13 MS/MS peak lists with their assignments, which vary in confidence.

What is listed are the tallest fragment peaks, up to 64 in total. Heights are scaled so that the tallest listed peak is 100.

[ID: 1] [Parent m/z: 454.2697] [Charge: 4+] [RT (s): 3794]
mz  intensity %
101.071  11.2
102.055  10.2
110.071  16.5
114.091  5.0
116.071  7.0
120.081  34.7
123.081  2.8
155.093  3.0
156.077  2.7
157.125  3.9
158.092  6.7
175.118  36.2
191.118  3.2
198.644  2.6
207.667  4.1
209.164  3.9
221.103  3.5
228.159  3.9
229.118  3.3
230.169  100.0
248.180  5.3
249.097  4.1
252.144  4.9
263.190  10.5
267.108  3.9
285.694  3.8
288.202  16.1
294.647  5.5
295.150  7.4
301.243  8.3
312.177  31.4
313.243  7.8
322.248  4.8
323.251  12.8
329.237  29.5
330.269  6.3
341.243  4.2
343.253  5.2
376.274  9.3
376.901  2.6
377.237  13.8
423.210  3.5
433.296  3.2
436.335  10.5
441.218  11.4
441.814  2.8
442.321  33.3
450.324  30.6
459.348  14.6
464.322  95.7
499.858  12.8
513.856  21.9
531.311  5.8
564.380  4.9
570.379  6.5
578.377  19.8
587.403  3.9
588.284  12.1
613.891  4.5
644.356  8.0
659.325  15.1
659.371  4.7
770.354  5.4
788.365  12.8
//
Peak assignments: 175.12 y1 +R, 312.18 y2 +H, 441.22 y3 +E, 588.28 y4 +F, 294.65 y4++, 659.33 y5 +A, 788.37 y6 +E, 329.24 b1 +[+229.1629]-V, 442.32 b2 +I, 570.38 b3 +Q, 464.32 b4++ +K[+229.1629], 513.86 b5++ +V, 578.38 b6++ +E, 613.89 b7++ +A, 158.09 y1-NH3, 295.15 y2-NH3, 423.21 y3-H2O, 770.35 y6-H2O, 301.24 a1, 229.12 int VE, 249.10 int EH-H2O, 267.11 int EH, 101.07 immonium Q, 102.06 immonium E, 110.07 immonium H, 120.08 immonium F, 230.17 whole tag
Possible identities:
* [+229.1629]-VIQK[+229.1629]VEAFEHR [0.99]
Formula: C77[13C]8H138N20[15N]2O21 | Matched intensity: 68% | Backbone bonds with an ion: 10 of 10

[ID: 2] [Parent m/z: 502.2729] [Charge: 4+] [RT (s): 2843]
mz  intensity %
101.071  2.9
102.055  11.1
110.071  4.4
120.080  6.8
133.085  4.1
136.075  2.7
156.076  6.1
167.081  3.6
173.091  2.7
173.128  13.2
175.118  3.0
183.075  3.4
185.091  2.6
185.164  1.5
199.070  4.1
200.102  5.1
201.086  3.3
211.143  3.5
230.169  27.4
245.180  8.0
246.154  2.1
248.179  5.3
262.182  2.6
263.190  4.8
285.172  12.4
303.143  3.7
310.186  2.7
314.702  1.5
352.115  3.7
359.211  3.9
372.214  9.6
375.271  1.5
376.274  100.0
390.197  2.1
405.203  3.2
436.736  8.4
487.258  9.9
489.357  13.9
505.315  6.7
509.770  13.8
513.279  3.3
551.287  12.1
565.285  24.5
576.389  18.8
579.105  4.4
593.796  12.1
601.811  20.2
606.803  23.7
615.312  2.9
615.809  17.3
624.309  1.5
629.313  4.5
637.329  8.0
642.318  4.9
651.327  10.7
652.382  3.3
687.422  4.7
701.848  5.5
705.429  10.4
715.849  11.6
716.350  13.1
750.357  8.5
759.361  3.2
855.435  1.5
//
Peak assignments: 376.27 y1 +K[+229.1629], 489.36 y2 +I, 245.18 y2++, 576.39 y3 +S, 705.43 y4 +E, 359.21 b1 +[+229.1629]-E, 314.70 b3++ +LR, 372.21 b4++ +D, 436.74 b5++ +E, 565.29 b7++ +EQ, 615.81 b8++ +T, 651.33 b9++ +A, 715.85 b10++ +E, 759.36 b11++ +S, 687.42 y4-H2O, 855.44 b5-NH3, 606.80 b8-H2O++, 642.32 b9-H2O++, 750.36 b11-H2O++, 173.09 int TA, 183.08 int AE-H2O, 201.09 int AE, 101.07 immonium Q, 102.06 immonium E, 230.17 whole tag, 716.35 b10++ isotope
Possible identities:
* [+229.1629]-ELRDEEQTAESIK[+229.1629] [0.99]
Formula: C79[13C]8H146N20[15N]2O31 | Matched intensity: 62% | Backbone bonds with an ion: 10 of 12

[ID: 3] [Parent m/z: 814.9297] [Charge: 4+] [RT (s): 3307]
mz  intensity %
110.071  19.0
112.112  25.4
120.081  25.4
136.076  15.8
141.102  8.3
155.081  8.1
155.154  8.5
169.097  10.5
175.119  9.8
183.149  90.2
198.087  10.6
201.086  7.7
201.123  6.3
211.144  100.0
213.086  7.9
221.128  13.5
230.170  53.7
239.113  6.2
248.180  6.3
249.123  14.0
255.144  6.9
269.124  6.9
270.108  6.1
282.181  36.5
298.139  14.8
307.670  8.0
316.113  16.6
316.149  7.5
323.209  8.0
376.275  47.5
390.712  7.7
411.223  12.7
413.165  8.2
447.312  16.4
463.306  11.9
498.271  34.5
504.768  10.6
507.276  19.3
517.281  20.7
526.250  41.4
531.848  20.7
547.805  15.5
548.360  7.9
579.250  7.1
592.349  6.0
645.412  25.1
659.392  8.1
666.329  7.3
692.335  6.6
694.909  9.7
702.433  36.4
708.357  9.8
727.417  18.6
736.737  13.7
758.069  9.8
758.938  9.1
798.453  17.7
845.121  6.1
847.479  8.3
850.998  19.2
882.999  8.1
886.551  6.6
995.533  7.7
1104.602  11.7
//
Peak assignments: 376.28 y1 +K[+229.1629], 447.31 y2 +A, 548.36 y3 +T, 645.41 y4 +P, 323.21 y4++, 702.43 y5 +G, 886.55 y7 +AL, 517.28 b3 +[+229.1629]-SAE, 727.42 b5 +PL, 798.45 b6 +A, 995.53 b8-H2O, 230.17 whole tag
Possible identities:
* [+229.1629]-SAEPLANTVLASETEEEGNAQALGPTAK[+229.1629] [0.90]
Formula: C133[13C]8H232N34[15N]2O51 | Matched intensity: 25% | Backbone bonds with an ion: 9 of 27

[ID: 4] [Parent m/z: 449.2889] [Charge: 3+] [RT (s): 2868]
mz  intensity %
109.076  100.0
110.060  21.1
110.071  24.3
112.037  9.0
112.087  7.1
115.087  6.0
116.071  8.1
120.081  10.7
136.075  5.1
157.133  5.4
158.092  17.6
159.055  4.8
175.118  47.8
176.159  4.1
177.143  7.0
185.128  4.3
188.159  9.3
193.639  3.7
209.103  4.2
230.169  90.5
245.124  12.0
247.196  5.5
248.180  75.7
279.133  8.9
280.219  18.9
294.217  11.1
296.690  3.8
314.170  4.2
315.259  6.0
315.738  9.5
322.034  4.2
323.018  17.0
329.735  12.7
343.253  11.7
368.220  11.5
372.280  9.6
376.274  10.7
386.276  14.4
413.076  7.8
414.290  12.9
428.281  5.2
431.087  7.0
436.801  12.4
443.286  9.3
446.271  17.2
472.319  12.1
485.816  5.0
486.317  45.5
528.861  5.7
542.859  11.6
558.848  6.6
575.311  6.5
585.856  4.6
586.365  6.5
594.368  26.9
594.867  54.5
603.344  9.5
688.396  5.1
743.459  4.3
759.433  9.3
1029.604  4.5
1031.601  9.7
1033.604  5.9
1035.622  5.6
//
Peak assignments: 175.12 y1 +R, 446.27 y4 +AIS, 575.31 y5 +E, 688.40 y6 +L, 759.43 y7 +A, 294.22 b1++ +[+229.1629]-K[+229.1629], 329.74 b2++ +A, 386.28 b3++ +L, 486.32 b5++ +EA, 542.86 b6++ +I, 158.09 y1-NH3, 245.12 y2-NH3, 443.29 precursor-H2O+++, 314.17 int ALE, 112.09 immonium R-NH3, 230.17 whole tag
Possible identities:
* [+229.1629]-K[+229.1629]ALEAISR [0.99]
Formula: C54[13C]8H110N14[15N]2O16 | Matched intensity: 34% | Backbone bonds with an ion: 7 of 7

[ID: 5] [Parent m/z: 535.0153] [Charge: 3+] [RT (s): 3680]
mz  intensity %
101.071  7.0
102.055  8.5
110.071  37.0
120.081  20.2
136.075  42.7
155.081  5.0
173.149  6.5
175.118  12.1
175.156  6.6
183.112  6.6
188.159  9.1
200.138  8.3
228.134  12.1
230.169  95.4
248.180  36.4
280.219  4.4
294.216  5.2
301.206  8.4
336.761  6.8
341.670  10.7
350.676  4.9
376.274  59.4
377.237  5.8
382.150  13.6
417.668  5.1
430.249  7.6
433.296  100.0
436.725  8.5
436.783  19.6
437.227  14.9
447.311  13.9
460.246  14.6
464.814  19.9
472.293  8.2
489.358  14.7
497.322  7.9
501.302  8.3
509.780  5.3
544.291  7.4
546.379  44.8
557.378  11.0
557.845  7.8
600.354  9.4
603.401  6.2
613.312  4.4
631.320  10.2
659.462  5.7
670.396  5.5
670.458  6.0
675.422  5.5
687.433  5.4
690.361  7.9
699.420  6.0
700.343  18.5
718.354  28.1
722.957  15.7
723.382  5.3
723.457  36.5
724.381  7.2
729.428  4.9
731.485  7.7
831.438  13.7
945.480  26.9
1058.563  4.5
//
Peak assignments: 489.36 y2 +K[+229.1629]L, 546.38 y3 +G, 675.42 y4 +E, 294.22 b1++ +[+229.1629]-K[+229.1629], 464.81 b4++ +LLD, 557.85 b6++ +EG, 102.06 immonium E, 230.17 whole tag
Possible identities:
* [+229.1629]-K[+229.1629]LLDEGK[+229.1629]L [0.75]
* none of these [0.25]

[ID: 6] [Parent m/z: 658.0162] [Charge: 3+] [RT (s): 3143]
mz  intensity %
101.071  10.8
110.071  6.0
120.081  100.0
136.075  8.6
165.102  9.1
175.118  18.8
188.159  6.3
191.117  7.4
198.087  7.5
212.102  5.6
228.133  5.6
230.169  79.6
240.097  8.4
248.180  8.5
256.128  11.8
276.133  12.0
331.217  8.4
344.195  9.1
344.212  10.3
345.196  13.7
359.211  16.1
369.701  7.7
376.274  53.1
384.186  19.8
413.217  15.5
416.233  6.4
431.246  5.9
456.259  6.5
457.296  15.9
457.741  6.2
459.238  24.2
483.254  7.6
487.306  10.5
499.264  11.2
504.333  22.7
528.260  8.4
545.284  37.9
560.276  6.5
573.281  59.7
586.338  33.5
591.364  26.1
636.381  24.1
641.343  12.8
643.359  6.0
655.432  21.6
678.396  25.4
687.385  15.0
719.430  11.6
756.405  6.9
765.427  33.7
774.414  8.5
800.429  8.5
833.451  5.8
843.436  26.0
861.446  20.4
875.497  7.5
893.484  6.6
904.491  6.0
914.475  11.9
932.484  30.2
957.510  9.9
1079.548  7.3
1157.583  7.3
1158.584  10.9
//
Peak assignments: 376.27 y1 +K[+229.1629], 504.33 y2 +Q, 591.36 y3 +S, 678.40 y4 +S, 765.43 y5 +S, 893.48 y6 +Q, 344.21 b1 +[+229.1629]-N, 457.30 b2 +L, 586.34 b3 +E, 687.39 b4 +T, 774.41 b5 +S, 861.45 b6 +S, 932.48 b7 +A, 1079.55 b8 +F, 487.31 y2-NH3, 756.41 b5-H2O, 843.44 b6-H2O, 914.48 b7-H2O, 833.45 a6, 904.49 a7, 276.13 int FQ, 101.07 immonium Q, 120.08 immonium F, 230.17 whole tag
Possible identities:
* [+229.1629]-NLETSSAFQSSSQK[+229.1629] [0.99]
Formula: C78[13C]8H140N20[15N]2O30 | Matched intensity: 54% | Backbone bonds with an ion: 13 of 13

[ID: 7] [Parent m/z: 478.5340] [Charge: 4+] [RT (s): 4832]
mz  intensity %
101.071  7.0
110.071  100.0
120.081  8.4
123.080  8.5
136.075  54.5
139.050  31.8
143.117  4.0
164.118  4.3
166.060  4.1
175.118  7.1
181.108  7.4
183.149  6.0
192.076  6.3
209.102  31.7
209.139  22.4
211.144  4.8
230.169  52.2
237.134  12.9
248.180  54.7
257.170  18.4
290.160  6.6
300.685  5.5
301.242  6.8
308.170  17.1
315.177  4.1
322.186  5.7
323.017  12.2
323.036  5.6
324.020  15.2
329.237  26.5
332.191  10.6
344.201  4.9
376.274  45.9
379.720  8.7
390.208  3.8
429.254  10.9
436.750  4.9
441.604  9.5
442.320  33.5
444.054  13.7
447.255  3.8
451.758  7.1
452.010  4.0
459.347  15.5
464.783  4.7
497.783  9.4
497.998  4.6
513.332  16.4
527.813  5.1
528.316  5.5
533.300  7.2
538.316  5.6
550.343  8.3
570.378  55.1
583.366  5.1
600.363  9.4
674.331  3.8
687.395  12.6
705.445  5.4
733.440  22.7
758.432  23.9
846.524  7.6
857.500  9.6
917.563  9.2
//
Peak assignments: 376.27 y1 +K[+229.1629], 513.33 y2 +H, 257.17 y2++, 600.36 y3 +S, 300.69 y3++, 687.40 y4 +S, 344.20 y4++, 758.43 y5 +A, 379.72 y5++, 857.50 y6 +V, 429.25 y6++, 497.78 y7++ +H, 332.19 y7+++, 533.30 y8++ +A, 329.24 b1 +[+229.1629]-V, 442.32 b2 +I, 570.38 b3 +Q, 733.44 b4 +Y, 846.52 b5 +L, 917.56 b6 +A, 527.81 b7++ +H, 301.24 a1, 705.45 a4, 181.11 int AH-CO, 209.10 int AH, 209.14 int HV-CO, 237.13 int HV, 308.17 int AHV, 322.19 int LAH, 101.07 immonium Q, 110.07 immonium H, 136.08 immonium Y, 230.17 whole tag, 528.32 b7++ isotope
Possible identities:
* [+229.1629]-VIQYLAHVASSHK[+229.1629] [0.99]
Formula: C82[13C]8H145N21[15N]2O22 | Matched intensity: 71% | Backbone bonds with an ion: 12 of 12

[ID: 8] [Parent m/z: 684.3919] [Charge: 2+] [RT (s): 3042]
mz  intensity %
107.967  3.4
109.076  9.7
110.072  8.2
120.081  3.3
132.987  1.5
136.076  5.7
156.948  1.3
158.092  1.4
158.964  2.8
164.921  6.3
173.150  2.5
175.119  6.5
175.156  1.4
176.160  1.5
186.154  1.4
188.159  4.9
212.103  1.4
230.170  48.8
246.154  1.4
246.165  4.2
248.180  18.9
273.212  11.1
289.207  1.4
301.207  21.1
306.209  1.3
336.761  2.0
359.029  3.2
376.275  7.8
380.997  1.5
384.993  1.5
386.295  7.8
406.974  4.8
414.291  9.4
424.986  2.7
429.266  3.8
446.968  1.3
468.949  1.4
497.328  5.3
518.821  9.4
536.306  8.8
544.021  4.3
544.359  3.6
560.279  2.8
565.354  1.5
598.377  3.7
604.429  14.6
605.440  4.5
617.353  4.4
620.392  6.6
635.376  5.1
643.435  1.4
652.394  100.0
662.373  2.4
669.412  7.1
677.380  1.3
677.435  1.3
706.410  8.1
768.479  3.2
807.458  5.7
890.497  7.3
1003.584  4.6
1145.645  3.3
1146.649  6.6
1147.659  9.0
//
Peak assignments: 376.28 y1 +K[+229.1629], 536.31 y2 +C[+57.0215], 635.38 y3 +V, 706.41 y4 +A, 807.46 y5 +T, 301.21 b1 +[+229.1629]-A, 414.29 b2 +L, 662.37 b4 +M[+15.9949]T, 890.50 y6-CH4SO, 1003.58 y7-CH4SO, 497.33 b3-CH4SO, 598.38 b4-CH4SO, 669.41 b5-CH4SO, 768.48 b6-CH4SO, 273.21 a1, 386.30 a2, 652.39 precursor-CH4SO++, 230.17 whole tag
Possible identities:
* [+229.1629]-ALM[+15.9949]TAVC[+57.0215]K[+229.1629] [0.99]
Formula: C53[13C]8H108N12[15N]2O16S2 | Matched intensity: 59% | Backbone bonds with an ion: 7 of 7

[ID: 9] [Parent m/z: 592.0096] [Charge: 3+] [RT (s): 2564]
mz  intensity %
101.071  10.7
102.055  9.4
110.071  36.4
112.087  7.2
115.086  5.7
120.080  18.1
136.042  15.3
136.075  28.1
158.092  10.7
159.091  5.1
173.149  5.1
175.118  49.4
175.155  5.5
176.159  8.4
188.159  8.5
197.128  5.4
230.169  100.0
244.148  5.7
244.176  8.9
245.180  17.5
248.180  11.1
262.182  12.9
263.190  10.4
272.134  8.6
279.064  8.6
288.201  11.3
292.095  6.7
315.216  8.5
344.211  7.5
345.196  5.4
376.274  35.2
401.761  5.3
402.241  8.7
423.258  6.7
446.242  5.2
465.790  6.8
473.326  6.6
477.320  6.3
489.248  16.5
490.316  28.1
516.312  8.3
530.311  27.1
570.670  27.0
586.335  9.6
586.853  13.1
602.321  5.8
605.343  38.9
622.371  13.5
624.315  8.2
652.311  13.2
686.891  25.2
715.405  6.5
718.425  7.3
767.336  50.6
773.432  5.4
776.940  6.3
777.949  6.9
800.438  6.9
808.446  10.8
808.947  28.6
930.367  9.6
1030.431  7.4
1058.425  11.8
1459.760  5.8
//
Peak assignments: 175.12 y1 +R, 402.24 y3 +IN, 602.32 y5 +AE, 715.41 y6 +I, 344.21 b1 +[+229.1629]-N, 401.76 b3++ +TK[+229.1629], 465.79 b4++ +Q, 530.31 b5++ +E, 586.85 b6++ +I, 622.37 b7++ +A, 686.89 b8++ +E, 158.09 y1-NH3, 272.13 y2-NH3, 586.34 precursor-NH3+++, 101.07 immonium Q, 102.06 immonium E, 112.09 immonium R-NH3, 230.17 whole tag
Possible identities:
* [+229.1629]-NTK[+229.1629]QEIAEINR [0.99]
Formula: C70[13C]8H134N20[15N]2O24 | Matched intensity: 35% | Backbone bonds with an ion: 8 of 10

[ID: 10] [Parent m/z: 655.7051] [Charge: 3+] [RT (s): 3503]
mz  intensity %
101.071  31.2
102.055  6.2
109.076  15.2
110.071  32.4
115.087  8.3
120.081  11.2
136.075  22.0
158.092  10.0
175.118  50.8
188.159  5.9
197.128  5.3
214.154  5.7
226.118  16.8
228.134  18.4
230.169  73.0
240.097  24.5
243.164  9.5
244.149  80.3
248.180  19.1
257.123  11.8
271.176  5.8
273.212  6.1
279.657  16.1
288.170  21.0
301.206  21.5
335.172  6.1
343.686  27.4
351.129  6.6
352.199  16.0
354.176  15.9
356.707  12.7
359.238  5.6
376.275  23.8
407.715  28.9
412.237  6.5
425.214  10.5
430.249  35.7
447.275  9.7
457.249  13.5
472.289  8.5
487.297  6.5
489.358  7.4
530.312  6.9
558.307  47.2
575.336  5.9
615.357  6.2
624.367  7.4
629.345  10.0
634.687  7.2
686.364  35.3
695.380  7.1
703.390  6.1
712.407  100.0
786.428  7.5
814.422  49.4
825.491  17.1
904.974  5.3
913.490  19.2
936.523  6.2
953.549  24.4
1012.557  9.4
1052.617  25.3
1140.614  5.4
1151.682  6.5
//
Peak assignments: 175.12 y1 +R, 359.24 y3 +AL, 487.30 y4 +Q, 244.15 y4++, 615.36 y5 +Q, 712.41 y6 +P, 356.71 y6++, 825.49 y7 +I, 953.55 y8 +Q, 1052.62 y9 +V, 1151.68 y10 +V, 301.21 b1 +[+229.1629]-A, 430.25 b2 +E, 558.31 b3 +Q, 686.36 b4 +Q, 814.42 b5 +Q, 913.49 b6 +V, 1012.56 b7 +V, 1140.61 b8 +Q, 158.09 y1-NH3, 271.18 y2-NH3, 695.38 y6-NH3, 936.52 y8-NH3, 412.24 b2-H2O, 273.21 a1, 530.31 a3, 786.43 a5, 226.12 int PQ, 228.13 int QV, 257.12 int QQ, 354.18 int PQQ, 425.21 int PQQA, 101.07 immonium Q, 102.06 immonium E, 230.17 whole tag
Possible identities:
* [+229.1629]-AEQQQVVQIPQQALR [0.99]
Formula: C82[13C]4H146N25[15N]O26 | Matched intensity: 67% | Backbone bonds with an ion: 13 of 14

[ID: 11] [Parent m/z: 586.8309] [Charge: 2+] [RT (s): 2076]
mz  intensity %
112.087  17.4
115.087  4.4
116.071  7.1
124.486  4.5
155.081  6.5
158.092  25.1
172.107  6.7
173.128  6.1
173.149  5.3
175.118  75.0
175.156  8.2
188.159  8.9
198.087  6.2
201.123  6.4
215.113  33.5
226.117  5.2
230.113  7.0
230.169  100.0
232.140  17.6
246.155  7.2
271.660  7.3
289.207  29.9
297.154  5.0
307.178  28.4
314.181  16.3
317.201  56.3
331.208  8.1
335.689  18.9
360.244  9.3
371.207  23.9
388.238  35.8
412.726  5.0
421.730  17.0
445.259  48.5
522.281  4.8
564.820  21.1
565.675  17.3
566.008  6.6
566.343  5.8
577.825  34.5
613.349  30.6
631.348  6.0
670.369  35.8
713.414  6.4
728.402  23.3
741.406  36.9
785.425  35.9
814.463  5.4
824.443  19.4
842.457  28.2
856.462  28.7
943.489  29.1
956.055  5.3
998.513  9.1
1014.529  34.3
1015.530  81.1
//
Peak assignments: 175.12 y1 +R, 232.14 y2 +G, 331.21 y3 +V, 631.35 y7, 728.40 y8 +P, 785.43 y9 +G, 856.46 y10 +A, 317.20 b1 +[+229.1629]-S, 388.24 b2 +A, 445.26 b3 +G, 613.35 b5 +PA, 670.37 b6 +G, 741.41 b7 +A, 842.46 b8 +T, 158.09 y1-NH3, 215.11 y2-NH3, 314.18 y3-NH3, 824.44 b8-H2O, 289.21 a1, 360.24 a2, 713.41 a7, 814.46 a8, 577.83 precursor-H2O++, 155.08 int GP, 173.13 int TV-CO, 201.12 int TV, 226.12 int AGP, 230.11 int GAT, 297.15 int AGPA, 112.09 immonium R-NH3, 230.17 whole tag
Possible identities:
* [+229.1629]-SAGPAGATVGR [0.99]
Formula: C46[13C]4H86N15[15N]O16 | Matched intensity: 68% | Backbone bonds with an ion: 10 of 10

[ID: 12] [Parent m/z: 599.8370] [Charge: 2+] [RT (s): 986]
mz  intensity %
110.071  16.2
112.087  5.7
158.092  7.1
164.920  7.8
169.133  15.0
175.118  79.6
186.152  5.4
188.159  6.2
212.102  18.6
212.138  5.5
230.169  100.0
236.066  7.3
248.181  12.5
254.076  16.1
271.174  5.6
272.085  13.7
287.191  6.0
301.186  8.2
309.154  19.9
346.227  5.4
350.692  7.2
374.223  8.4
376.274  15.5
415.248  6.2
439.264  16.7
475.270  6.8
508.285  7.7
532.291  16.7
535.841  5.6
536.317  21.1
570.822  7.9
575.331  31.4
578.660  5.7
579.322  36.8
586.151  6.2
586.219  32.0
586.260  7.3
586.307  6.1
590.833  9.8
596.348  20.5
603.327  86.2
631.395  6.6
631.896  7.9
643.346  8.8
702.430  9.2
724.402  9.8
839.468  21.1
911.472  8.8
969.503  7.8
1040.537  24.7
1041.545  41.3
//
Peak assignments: 175.12 y1 +R, 596.35 y5, 724.40 y7 +GA, 287.19 b1 +[+229.1629]-G, 374.22 b2 +S, 475.27 b3 +T, 532.29 b4 +G, 603.33 b5 +A, 911.47 b8 +PPN, 158.09 y1-NH3, 271.17 y2-NH3, 579.32 y5-NH3, 346.23 a2, 575.33 a5, 590.83 precursor-H2O++, 309.15 int PPN, 112.09 immonium R-NH3, 230.17 whole tag
Possible identities:
* [+229.1629]-GSTGAPPNLR [0.99]
Formula: C48[13C]4H88N15[15N]O16 | Matched intensity: 53% | Backbone bonds with an ion: 7 of 9

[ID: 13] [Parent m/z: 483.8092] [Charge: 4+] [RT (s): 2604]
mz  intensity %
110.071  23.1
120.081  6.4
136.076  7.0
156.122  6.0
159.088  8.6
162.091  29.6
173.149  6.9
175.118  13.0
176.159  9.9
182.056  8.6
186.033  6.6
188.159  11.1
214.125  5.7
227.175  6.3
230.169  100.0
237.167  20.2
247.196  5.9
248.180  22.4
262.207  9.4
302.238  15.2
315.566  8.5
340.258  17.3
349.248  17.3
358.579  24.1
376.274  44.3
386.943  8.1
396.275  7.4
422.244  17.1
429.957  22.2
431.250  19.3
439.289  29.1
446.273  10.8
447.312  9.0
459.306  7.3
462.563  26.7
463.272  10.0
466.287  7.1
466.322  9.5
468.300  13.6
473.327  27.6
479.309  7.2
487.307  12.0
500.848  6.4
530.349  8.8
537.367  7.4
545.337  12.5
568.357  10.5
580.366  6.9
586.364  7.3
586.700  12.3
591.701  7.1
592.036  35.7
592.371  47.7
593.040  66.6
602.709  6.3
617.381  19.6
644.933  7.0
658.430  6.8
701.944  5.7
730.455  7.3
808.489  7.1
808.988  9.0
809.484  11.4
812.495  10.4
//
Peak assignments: 376.27 y1 +K[+229.1629], 473.33 y2 +P, 237.17 y2++, 530.35 y3 +G, 617.38 y4 +S, 315.57 b2+++ +[+229.1629]-K[+229.1629]K[+229.1629], 537.37 b3++ +E, 358.58 b3+++, 396.28 b4+++ +L, 658.43 b5++ +E, 439.29 b5+++, 701.94 b6++ +S, 468.30 b6+++, 730.46 b7++ +G, 487.31 b7+++, 479.31 precursor-H2O++++, 230.17 whole tag
Possible identities:
* [+229.1629]-K[+229.1629]K[+229.1629]ELESGPK[+229.1629] [0.99]
Formula: C76[13C]16H158N16[15N]4O23 | Matched intensity: 35% | Backbone bonds with an ion: 7 of 8

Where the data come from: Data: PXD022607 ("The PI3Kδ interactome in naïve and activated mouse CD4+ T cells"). The sample was sourced from Mus musculus. Sample details: material: CD4+ T cell blasts; extract: streptavidin affinity purification; mixed: p110δ-AviTag vs control pull-down, unstimulated vs TCR-stimulated. Digested with trypsin. Spectra were recorded on Q Exactive Plus using HCD fragmentation.